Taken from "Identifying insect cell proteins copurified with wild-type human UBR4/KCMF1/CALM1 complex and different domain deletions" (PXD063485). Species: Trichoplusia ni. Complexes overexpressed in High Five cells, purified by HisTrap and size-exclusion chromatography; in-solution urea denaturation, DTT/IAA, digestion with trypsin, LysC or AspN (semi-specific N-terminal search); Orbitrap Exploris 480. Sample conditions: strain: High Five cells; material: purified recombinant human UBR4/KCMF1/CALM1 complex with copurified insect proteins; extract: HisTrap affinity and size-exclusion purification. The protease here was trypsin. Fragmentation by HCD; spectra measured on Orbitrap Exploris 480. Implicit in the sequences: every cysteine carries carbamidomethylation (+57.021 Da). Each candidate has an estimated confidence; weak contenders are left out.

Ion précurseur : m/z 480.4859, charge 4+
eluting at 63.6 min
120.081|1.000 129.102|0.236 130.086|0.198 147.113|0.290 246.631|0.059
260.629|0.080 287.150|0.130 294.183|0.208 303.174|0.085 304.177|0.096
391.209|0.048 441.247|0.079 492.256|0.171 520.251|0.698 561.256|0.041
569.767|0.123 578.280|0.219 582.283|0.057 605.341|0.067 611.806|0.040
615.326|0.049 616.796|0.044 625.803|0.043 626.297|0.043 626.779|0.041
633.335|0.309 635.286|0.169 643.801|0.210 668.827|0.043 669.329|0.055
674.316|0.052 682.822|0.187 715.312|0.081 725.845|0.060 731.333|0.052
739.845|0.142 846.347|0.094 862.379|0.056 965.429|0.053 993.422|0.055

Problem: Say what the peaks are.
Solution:
y(1) +K: 147.113
y(2) +F: 294.183
y(3) +F: 441.247
y(5) +NN: 669.329
y(9)^2+: 578.280
y(10)^2+ +M: 643.801
b(2) +FR: 304.177
b(3) +S: 391.209
b(4) +E: 520.251
b(4)^2+: 260.629
b(5) +L: 633.335
b(9)^2+: 582.283
b(10)^2+ +S: 625.803
b(11)^2+ +N: 682.822
b(12)^2+ +N: 739.845
y(1)-18: 129.102
y(1)-17: 130.086
y(9)-17^2+: 569.767
y(10)-17^2+: 635.286
b(2)-17: 287.150
b(5)-18: 615.326
b(10)-18^2+: 616.796
b(12)-17^2+: 731.333
a(4): 492.256
a(5): 605.341
immonium F: 120.081

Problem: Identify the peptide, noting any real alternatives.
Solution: FRSELMNRESNNFFK
Probability: 99%

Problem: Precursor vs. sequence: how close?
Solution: Calculated m/z 480.4862 implies an error of -0.6 ppm.

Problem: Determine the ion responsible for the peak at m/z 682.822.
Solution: You are looking at b(11)^2+ at m/z 682.822, which corresponds to the first 11 residues (FRSELMNRESN), charge 2+.

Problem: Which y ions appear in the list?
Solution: y1, y2, y3, y5, y9 and y10.

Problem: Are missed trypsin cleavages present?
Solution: Yes: after R2 and R8 (2 in all).